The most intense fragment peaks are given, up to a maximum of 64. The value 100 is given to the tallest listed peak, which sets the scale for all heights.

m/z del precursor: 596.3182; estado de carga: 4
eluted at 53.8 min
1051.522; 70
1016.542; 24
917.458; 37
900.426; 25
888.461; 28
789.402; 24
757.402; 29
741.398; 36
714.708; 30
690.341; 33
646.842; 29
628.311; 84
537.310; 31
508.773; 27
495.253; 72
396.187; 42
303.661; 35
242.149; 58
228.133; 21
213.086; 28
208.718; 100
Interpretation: IQDALREGQELIVQVEKEER (highly likely, 90%)
Mods: none
Elemental formula: C101H172N30O36
Calculated mass: 2381.2551 Da
Precursor mass error: -4.8 ppm
Backbone bonds with an ion: 5 of 19
Labelled peaks:
242.149 → b2
508.773 → y8^2
690.341 → y5
741.398 → y12-H2O^2
789.402 → y6
900.426 → y7-NH3
917.458 → y7
1016.542 → y8

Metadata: organism=Burkholderia sp. H5.7(2011). The digestion used trypsin. The instrument used was Q Exactive.